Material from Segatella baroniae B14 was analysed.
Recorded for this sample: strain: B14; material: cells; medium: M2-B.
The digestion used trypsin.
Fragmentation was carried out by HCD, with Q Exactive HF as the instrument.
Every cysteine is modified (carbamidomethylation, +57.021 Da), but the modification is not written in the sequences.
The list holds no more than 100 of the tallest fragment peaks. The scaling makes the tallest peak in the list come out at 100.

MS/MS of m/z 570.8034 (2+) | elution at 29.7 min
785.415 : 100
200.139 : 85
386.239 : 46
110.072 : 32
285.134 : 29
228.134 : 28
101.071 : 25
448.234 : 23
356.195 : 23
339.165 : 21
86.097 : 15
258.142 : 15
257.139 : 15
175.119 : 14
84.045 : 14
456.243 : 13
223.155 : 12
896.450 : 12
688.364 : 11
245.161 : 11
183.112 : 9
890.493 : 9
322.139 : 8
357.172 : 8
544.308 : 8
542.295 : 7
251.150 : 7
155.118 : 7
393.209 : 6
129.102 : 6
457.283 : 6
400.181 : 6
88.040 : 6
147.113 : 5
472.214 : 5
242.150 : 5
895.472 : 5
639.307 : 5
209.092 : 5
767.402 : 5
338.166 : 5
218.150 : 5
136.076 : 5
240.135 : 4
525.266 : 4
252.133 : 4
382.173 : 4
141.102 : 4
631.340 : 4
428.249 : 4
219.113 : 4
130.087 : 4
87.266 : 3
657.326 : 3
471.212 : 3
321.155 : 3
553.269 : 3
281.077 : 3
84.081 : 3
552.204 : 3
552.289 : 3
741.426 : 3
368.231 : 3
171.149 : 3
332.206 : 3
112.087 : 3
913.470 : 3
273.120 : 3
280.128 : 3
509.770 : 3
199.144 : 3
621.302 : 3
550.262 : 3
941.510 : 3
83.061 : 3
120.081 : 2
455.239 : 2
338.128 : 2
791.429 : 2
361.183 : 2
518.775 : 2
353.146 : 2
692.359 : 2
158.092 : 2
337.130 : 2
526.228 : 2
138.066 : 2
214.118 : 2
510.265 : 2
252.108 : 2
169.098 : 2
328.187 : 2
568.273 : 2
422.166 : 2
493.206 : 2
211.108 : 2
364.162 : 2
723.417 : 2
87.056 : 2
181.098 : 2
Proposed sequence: NIQPGSSAPAAK
Reliability: firm
Mods: none
Theoretical neutral mass: 1139.5935 Da
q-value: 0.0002
Species: Segatella baroniae
Marked peaks: {"84.045": "imm(Q-NH3)", "84.081": "imm(K-NH3)", "86.097": "imm(L/I)", "87.056": "a1", "101.071": "imm(Q)", "129.102": "y1-H2O", "130.087": "y1-NH3", "141.102": "internal AP-CO", "147.113": "y1", "169.098": "internal AP", "200.139": "a2", "211.108": "b2-NH3", "218.150": "y2", "228.134": "b2", "240.135": "internal APA", "242.150": "internal IQ", "339.165": "b3-NH3", "356.195": "b3", "368.231": "y4-H2O", "386.239": "y4", "393.209": "y9^2+", "400.181": "internal PGSSA", "448.234": "y10-H2O^2+", "510.265": "b5", "544.308": "y6", "631.340": "y7", "688.364": "y8", "767.402": "y9-H2O", "785.415": "y9", "895.472": "y10-H2O", "896.450": "y10-NH3", "913.470": "y10"}